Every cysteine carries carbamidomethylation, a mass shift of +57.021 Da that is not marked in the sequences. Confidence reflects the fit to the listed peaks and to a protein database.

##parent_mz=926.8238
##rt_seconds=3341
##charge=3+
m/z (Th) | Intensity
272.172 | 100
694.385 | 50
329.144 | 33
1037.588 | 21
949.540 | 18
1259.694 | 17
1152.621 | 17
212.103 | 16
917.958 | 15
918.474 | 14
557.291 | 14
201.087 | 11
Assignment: NDVLAANYPFATIEPNVGVVPLPDPR (low)
Neutral mass: 2777.450 Da
Annotation: 272.172 -> y2 +PR, 694.385 -> y6, 949.540 -> y9 +GVV, 1259.694 -> y12 +PNV, 329.144 -> b3 +NDV, 212.103 -> internal PN

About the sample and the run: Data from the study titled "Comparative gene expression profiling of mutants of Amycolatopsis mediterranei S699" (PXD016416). Derived from Amycolatopsis mediterranei S699. Sample details: material: cells. Enzyme used for proteolysis: trypsin. Data were collected on Q Exactive.